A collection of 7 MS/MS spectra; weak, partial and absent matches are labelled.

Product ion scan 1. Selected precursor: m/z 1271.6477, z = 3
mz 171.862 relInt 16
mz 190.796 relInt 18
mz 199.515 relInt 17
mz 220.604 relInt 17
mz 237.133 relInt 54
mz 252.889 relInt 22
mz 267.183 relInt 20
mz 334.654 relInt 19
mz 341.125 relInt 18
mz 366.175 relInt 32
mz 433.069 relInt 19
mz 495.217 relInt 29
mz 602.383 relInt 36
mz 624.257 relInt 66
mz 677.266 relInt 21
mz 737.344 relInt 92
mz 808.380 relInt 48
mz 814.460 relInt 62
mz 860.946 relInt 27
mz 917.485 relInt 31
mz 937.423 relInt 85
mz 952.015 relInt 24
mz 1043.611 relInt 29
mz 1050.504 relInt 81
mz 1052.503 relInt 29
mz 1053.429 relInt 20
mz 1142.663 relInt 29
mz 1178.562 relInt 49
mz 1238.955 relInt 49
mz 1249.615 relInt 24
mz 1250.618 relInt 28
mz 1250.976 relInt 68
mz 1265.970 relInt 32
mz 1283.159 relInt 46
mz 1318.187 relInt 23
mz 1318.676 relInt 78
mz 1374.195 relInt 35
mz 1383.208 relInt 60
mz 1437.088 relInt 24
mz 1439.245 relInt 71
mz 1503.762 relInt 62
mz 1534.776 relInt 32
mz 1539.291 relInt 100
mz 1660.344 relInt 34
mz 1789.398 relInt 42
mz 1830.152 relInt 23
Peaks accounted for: y6 602.383; y8 814.460; y10 1043.611; y11 1142.663; y24²⁺ 1318.187; b2 237.133; b3 366.175; b4 495.217; b5 624.257; b6 737.344; b7 808.380; b8 937.423; b9 1050.504; b10 1178.562; b11 1249.615; parent-NH3³⁺ 1265.970; b11 M+1 1250.618
Peptide call: VHEEEIAELQAQIQYAQISVEM(ox)DVTKPDLSAALK - high, 90%
Chemical formula: C166H270N42O58S
Calculated monoisotopic mass: 3811.9190 Da
Taxon: Homo sapiens
Order not fixed by the main ion series: V1-H2, Q12-D23, T25-K26, P27-D28, L29-K34

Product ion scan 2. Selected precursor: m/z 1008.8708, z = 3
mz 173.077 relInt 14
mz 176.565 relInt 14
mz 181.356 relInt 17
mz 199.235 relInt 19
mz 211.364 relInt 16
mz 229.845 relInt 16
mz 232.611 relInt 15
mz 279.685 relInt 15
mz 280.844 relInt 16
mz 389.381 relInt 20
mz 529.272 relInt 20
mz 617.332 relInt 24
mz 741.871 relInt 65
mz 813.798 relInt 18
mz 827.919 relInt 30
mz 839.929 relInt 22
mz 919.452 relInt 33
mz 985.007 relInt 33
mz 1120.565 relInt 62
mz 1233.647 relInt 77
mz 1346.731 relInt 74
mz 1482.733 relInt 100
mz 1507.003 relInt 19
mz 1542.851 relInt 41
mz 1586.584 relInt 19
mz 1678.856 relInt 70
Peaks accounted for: y15 1482.733; y15²⁺ 741.871; y17 1678.856; y17²⁺ 839.929; b11 1120.565; b12 1233.647; b12²⁺ 617.332; b13 1346.731; b15 1542.851; int(PAFNV) 529.272
Peptide call: HIAQLAGNSDLILPVPAFNVINGGSHAGNK - low, 60%

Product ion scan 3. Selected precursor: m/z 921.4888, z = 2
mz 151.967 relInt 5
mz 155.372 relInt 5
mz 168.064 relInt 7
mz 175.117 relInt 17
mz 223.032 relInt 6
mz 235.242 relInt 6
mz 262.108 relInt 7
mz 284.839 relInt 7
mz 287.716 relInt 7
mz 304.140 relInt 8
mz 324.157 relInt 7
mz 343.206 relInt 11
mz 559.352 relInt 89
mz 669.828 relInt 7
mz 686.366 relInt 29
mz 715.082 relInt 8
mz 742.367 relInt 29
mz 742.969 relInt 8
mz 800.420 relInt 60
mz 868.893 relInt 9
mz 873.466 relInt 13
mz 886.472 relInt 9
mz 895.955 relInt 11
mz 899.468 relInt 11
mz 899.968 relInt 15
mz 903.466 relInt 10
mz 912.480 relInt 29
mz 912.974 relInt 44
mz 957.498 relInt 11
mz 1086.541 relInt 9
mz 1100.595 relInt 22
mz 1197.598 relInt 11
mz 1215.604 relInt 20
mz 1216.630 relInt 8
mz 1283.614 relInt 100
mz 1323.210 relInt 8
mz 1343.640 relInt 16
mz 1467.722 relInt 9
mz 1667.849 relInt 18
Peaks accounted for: y1 175.117; y5 559.352; y8 873.466; y10 1100.595; y12²⁺ 686.366; y14²⁺ 800.420; b6 742.367; b11 1283.614; b13 1467.722; b15 1667.849; parent-H2O²⁺ 912.480; parent-NH3²⁺ 912.974
Peptide call: LEVERDNLAQDLATVR - high, 90%
Chemical formula: C77H132N24O28
Calculated monoisotopic mass: 1840.9643 Da
Taxon: Homo sapiens
Order not fixed by the main ion series: L1-E2, V3-E4, R5-D6, N7-L8, A9-D11, L12-A13, T14-V15

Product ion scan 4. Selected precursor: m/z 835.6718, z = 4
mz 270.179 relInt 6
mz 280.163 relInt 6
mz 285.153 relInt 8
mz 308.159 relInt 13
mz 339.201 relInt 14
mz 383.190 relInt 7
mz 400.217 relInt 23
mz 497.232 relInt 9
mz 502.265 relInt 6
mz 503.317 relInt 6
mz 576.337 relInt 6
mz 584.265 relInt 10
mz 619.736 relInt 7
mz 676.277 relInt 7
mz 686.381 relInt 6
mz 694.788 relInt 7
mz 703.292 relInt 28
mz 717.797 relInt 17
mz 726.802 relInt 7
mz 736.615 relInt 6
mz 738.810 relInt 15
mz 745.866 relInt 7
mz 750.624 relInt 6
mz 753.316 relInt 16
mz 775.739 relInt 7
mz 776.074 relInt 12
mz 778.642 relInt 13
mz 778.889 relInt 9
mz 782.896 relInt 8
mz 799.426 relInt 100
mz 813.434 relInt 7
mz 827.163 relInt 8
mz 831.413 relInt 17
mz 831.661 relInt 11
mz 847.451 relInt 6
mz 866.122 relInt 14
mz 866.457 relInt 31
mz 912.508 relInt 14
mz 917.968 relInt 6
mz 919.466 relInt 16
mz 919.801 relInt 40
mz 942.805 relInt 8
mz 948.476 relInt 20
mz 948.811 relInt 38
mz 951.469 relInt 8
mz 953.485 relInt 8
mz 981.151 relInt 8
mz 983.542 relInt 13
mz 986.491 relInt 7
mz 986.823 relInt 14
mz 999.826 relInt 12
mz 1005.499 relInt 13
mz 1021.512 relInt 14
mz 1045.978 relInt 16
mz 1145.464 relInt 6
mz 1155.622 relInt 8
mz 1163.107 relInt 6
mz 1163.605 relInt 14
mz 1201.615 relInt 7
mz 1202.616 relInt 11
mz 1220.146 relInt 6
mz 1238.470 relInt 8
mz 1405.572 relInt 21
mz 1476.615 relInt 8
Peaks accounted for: y5 503.317; y9 951.469; y19²⁺ 1021.512; y22²⁺ 1163.107; y22³⁺ 775.739; y23³⁺ 813.434; y25³⁺ 866.122; y26³⁺ 919.466; y27³⁺ 948.476; y28³⁺ 986.491; y29³⁺ 1005.499; b4 383.190; b5 497.232; b6 584.265; b3-H2O 308.159; parent-NH3⁴⁺ 831.413; int(IGN) 285.153; y22³⁺ M+1 776.074; parent-NH3⁴⁺ M+1 831.661; y25³⁺ M+1 866.457; y26³⁺ M+1 919.801; y27³⁺ M+1 948.811; y28³⁺ M+1 986.823; y22²⁺ M+1 1163.605
Peptide call: (pyro)-QTIGNSC(cam)GTIGLIHAVANNQDKLGFEDGSVLK - high, 90%
Chemical formula: C143H231N41O49S
Calculated monoisotopic mass: 3338.6565 Da
Taxon: Homo sapiens
Order not fixed by the main ion series: Q1-I3, G8-T9, G11-I13, H14-L23, G24-D27, G28-K32
Probable second peptide in the scan: ANC(cam)SDNEFTQALTAAIPPESLTR (3+), giving y7 799.426; y8 912.508; y9 983.542; y11 1155.622; b11 1238.470

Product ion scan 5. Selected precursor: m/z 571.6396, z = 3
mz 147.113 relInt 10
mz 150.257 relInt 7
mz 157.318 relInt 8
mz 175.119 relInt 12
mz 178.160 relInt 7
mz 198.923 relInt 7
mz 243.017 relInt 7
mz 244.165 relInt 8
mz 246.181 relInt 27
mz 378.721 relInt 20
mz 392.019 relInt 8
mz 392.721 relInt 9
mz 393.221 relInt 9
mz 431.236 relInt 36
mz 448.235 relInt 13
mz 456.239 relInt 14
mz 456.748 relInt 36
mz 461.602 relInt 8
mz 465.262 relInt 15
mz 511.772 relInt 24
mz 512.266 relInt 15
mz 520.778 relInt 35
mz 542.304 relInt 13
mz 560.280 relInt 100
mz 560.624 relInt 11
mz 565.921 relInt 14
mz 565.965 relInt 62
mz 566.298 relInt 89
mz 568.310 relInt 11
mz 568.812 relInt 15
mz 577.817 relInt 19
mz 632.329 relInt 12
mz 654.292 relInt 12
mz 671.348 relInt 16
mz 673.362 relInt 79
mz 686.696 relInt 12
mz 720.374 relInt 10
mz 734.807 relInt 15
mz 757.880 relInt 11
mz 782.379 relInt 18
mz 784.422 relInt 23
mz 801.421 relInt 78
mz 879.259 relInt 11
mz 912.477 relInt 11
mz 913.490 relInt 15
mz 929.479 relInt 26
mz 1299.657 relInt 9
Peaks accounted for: y1 175.119; y3 431.236; y4 560.280; y5 673.362; y6 801.421; y7 929.479; b4 542.304; b5 671.348; b6²⁺ 392.721; b7²⁺ 456.748; b8²⁺ 520.778; y7-H2O²⁺ 456.239; b7-NH3²⁺ 448.235; b8-H2O²⁺ 511.772; b8-NH3²⁺ 512.266; b9-H2O²⁺ 568.310; parent-NH3³⁺ 565.965; parent-NH3³⁺ M+1 566.298; b9-H2O²⁺ M+1 568.812
Peptide call: RKQEELQQLEQQR - very high, 99%
Chemical formula: C70H121N25O25
Calculated monoisotopic mass: 1711.8965 Da
Taxon: Homo sapiens
Order not fixed by the main ion series: R1-E4

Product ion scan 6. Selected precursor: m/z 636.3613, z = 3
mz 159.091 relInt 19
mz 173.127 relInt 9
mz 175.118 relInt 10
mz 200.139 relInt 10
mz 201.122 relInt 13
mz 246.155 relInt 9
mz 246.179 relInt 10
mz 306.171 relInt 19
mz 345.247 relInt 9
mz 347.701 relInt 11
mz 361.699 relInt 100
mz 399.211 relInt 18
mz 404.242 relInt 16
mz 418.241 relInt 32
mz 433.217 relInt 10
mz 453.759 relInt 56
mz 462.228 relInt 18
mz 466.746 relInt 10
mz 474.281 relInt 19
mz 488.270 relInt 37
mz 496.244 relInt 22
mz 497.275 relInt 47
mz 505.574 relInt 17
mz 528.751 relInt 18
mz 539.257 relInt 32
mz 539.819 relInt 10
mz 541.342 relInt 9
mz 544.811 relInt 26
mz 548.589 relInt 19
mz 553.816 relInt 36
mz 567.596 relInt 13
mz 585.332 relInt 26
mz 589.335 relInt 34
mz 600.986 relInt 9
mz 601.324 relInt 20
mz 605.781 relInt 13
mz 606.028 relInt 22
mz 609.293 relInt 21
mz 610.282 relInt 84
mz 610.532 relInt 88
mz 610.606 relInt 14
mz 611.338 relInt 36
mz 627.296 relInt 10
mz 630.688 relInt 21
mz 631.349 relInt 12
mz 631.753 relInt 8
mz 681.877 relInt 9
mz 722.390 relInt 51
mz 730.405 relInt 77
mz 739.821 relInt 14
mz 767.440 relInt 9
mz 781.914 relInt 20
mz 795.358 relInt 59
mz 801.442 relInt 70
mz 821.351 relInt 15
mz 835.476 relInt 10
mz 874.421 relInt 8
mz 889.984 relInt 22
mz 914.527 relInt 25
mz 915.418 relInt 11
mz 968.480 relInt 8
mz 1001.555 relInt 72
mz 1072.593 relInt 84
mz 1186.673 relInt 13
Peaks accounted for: y2 246.179; y3 345.247; y3²⁺ 173.127; y7 730.405; y8 801.442; y9 914.527; y10 1001.555; y11 1072.593; y18²⁺ 889.984; b6 585.332; b7 722.390; b7²⁺ 361.699; b8 835.476; b8²⁺ 418.241; b9²⁺ 453.759; b10²⁺ 497.275; b11²⁺ 553.816; b12²⁺ 589.335; b14²⁺ 681.877; b16²⁺ 781.914; b10-H2O²⁺ 488.270; b11-H2O²⁺ 544.811; parent-NH3³⁺ 630.688; int(SL) 201.122
Peptide call: KGNTALHIASLAGQAEVVK - very high, 99%
Chemical formula: C83H143N25O26
Calculated monoisotopic mass: 1906.0636 Da
Order not fixed by the main ion series: G2-L6, G13-Q14, A15-E16, V18-K19

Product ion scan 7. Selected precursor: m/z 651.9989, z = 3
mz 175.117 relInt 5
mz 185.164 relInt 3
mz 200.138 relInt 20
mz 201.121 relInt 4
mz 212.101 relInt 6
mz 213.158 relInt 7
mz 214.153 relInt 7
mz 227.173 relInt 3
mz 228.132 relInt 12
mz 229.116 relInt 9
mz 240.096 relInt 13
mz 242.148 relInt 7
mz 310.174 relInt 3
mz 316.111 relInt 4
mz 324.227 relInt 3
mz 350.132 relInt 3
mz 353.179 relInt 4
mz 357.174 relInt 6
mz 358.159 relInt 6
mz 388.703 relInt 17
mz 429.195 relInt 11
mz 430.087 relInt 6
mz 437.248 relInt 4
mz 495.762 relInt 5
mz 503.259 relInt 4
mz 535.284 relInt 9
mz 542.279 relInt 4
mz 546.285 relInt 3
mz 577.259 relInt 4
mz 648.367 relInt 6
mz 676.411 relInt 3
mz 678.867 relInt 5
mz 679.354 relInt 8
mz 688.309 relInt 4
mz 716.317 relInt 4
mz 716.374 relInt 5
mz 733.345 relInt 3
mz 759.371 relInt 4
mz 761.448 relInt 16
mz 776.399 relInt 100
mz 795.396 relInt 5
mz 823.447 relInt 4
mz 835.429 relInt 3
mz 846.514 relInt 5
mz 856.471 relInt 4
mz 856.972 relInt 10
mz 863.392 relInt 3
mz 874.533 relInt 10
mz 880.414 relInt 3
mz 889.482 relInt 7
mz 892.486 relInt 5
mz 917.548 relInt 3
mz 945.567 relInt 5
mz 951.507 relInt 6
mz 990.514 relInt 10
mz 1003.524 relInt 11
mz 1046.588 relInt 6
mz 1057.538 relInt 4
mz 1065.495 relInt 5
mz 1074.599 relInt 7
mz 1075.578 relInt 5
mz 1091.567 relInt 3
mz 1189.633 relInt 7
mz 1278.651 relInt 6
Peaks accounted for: y1 175.117; y3 437.248; y5 679.354; y6 776.399; y6²⁺ 388.703; y7 889.482; y8 1003.524; y11 1278.651; b2 228.132; b3 357.174; b5 577.259; b7 733.345; b8 880.414; b10 1065.495; y6-NH3 759.371; y9-NH3 1057.538; b7-NH3 716.317; b8-NH3 863.392; a2 200.138; int(PN) 212.101; int(EGY) 350.132
Peptide call: NLEGYVGFANLPNQVYR - very high, 99%
Chemical formula: C89H132N24O26
Calculated monoisotopic mass: 1952.9745 Da
Taxon: Homo sapiens
Order not fixed by the main ion series: N1-L2, G4-Y5, N13-Q14, V15-Y16
Probable second peptide in the scan: IDEAILITWTK (2+), giving b2 229.116; b3 358.159; b4 429.195; y4 535.284; b5 542.279; y5 648.367; y6 761.448; y7 874.533; y8 945.567; y10 1189.633

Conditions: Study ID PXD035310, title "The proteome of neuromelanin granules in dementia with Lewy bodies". Material from Homo sapiens was analysed. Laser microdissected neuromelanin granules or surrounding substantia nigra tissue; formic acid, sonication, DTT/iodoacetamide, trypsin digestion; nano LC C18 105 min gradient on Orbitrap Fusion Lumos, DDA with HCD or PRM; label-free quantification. Enzyme: trypsin. Spectra from Orbitrap Fusion Lumos, fragmentation method HCD.